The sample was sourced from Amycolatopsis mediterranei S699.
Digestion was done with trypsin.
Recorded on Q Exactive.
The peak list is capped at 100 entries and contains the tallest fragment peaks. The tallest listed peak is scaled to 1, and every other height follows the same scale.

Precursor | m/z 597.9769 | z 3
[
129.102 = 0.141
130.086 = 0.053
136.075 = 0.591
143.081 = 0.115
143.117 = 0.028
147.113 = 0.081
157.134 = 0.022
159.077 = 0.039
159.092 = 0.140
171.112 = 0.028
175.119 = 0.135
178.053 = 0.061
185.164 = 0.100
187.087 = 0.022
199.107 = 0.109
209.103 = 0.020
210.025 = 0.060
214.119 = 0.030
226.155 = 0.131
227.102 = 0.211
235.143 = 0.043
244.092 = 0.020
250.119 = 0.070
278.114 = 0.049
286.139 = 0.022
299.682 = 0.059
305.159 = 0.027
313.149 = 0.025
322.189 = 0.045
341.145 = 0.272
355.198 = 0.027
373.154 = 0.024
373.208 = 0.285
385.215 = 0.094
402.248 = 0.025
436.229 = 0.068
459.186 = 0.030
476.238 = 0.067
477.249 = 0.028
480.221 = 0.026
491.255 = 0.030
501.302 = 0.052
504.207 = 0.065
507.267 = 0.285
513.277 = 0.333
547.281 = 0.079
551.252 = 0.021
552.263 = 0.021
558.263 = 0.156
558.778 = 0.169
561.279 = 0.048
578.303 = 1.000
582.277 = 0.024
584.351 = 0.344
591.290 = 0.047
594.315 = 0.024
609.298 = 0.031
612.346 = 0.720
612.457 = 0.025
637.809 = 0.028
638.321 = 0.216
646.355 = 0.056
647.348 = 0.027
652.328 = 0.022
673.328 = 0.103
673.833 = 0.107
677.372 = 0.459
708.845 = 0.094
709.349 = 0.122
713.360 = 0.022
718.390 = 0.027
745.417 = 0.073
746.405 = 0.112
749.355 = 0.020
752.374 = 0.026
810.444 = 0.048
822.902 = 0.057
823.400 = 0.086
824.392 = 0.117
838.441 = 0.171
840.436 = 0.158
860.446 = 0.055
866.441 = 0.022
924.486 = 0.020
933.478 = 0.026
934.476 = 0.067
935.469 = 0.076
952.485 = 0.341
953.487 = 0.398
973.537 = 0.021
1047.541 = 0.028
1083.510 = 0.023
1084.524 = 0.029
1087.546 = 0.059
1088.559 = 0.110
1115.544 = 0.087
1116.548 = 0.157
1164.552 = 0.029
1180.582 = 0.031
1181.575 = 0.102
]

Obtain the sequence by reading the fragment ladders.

The neutral mass of the precursor (m/z 597.9769, 3+) is 1790.909 Da.

From a start of water plus a proton (19.018), the y ions read from the C-terminal end:
y1 175.119: +156.101 = R
y2 322.189: +147.070 = F
y3 436.229: +114.040 = N
y4 507.267: +71.038 = A
y5 578.303: +71.036 = A
y6 677.372: +99.069 = V
y7 840.436: +163.064 = Y
y9 1083.510: +243.074 = a gap (could be D + Q, or E + N, in either order)
y10 1180.582: +97.072 = P
Subtract the last y ion from the whole peptide (MH+): 611.33 = an unresolved gap

Take a proton (1.007) as the start and read the b series from the N-terminus:
b? 385.215: +384.208 = an unresolved gap
b? 513.277: +128.062 = Q
b? 612.346: +99.069 = V
b? 838.441: +226.095 = a gap (could be E + P, in either order)
b? 952.485: +114.044 = N
b? 1115.544: +163.059 = Y

Between the cleavages of b 838.441 and y 1083.510, by the precursor mass: 129.03 = E

Combined: [384.208 Da]QVPENYVAANFR. These steps give only the mass of each gap.

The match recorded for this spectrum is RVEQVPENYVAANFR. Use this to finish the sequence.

384.208: RVE, 384.212 by calculation
Its calculated mass is 1790.906 Da, and the precursor gives 1790.909.

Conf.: 99%
Matched peaks:
136.075: Imm-Y
143.117: int. VA-CO
171.112: int. VA
175.119: y1
199.107: int. PE-CO
227.102: int. PE
244.092: int. EN
250.119: int. NY-CO
278.114: int. NY
305.159: y2-NH3
322.189: y2
341.145: int. PEN
385.215: b3
436.229: y3
504.207: int. PENY
507.267: y4
513.277: b4
561.279: y5-NH3
578.303: y5
582.277: y10-NH3²⁺
584.351: a5
612.346: b5
677.372: y6
810.444: a7
838.441: b7
840.436: y7
924.486: a8
934.476: b8-H2O
952.485: b8
953.487: b8 isotope
1083.510: y9
1087.546: a9
1115.544: b9
1180.582: y10
Likely co-fragmented peptide: AAAEHASLLTHDGAAIDFPKPEK (4+, m/z 598.06): b2 143.081, y1 147.113, b3 214.119, y3 373.208, b5 480.221, y4 501.302, y7 860.446, y8 973.537